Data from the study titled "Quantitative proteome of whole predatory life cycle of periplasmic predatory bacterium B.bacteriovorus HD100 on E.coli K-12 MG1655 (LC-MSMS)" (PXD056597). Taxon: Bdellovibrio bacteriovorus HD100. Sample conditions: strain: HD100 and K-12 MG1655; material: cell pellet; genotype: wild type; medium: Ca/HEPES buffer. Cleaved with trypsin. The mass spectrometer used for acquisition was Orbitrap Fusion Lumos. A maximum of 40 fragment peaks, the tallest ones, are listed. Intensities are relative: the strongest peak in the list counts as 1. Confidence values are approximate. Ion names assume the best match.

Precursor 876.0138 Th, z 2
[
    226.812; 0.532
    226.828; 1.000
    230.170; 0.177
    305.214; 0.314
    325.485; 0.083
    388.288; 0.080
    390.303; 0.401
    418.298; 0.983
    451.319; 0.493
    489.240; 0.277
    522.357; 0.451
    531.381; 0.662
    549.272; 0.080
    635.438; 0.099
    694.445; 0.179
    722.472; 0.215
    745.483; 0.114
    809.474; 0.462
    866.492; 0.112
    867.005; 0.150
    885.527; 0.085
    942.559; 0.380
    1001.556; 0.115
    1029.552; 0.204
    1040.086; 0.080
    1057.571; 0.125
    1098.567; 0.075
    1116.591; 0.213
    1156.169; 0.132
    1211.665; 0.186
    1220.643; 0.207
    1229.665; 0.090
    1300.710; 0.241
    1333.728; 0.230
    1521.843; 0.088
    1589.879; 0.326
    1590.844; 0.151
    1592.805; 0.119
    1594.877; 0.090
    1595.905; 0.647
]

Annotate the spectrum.
418.298 b1; 531.381 b2; 451.319 y1; 809.474 b4; 522.357 y2; 390.303 a1; 942.559 y6; 305.214 tag ion; 1300.710 b9; 1333.728 y9; 722.472 y4; 1116.591 b7; 1220.643 y8; 1029.552 b6; 1211.665 b8-H2O; 694.445 b3; 867.005 prec-H2O++; 1057.571 y7; 1001.556 a6; 866.492 b5; 635.438 y3; 1229.665 b8; 885.527 y5; 1098.567 b7-H2O

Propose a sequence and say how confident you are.
1. (tmtpro)-IIYDGYSIAK(tmtpro) [0.99]

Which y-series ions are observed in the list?
y1, y2, y3, y4, y5, y6, y7, y8 and y9.

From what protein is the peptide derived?
Ubiquinone/menaquinone biosynthesis protein (Bd2350, Q6MKN8), residues 101 to 110.

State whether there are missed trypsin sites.
None.